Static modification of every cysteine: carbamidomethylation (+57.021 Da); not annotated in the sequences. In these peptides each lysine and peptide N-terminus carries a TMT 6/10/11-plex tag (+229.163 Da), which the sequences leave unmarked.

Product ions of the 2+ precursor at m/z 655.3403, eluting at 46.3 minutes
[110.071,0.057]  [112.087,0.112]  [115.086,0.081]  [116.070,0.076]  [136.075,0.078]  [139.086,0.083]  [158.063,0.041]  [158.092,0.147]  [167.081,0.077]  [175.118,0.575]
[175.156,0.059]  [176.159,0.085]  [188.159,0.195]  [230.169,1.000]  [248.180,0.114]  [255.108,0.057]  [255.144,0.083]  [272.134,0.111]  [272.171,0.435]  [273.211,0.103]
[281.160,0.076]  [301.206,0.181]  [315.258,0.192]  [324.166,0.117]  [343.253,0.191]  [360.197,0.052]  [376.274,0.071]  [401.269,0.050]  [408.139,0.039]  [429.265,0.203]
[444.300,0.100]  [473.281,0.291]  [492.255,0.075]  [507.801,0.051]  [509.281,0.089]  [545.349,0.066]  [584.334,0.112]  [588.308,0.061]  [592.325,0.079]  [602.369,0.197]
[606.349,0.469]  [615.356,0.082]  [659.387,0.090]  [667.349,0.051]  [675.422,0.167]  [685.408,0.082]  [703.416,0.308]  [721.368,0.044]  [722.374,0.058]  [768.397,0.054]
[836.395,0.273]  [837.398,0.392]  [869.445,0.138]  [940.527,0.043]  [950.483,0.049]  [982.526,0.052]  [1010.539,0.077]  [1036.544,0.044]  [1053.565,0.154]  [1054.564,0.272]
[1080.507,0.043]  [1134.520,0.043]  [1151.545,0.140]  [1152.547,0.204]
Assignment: LTTGTPAS[Phospho]PR
Match confidence: confident, 98%
Modifications: phosphorylation on S8
Formula: C50[13C]4H94N14[15N]O20P
Intensity explained: 49%
Bond coverage: 7 of 9
Protein match: GAS2-like protein 1 (GAS2L1, Q99501)
Location: 387-396
Interpreted peaks: 112.09 = imm. R-NH3 | 158.09 = y1-NH3+ | 175.12 = y1+ | 230.17 = whole tag | 255.14 = y2-NH3+ | 272.17 = y2+ | 315.26 = a1+ | 343.25 = b1+ | 444.30 = b2+ | 509.28 = y5-H3PO4+ | 545.35 = b3+ | 602.37 = b4+ | 606.35 = p-H3PO4++ | 667.35 = y7-H3PO4+ | 675.42 = a5+ | 685.41 = b5-H2O+ | 703.42 = b5+ | 768.40 = y8-H3PO4+ | 869.45 = y9-H3PO4+ | 940.53 = b8-H3PO4+

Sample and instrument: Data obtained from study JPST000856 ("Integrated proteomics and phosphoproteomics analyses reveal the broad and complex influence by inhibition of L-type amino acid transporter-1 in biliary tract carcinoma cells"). This sample is of Homo sapiens origin. Sample details: strain: KKU-213; material: biliary tract cancer cells; extract: IMAC phosphopeptide enrichment. The proteins underwent trypsin digestion. Instrument | Q Exactive.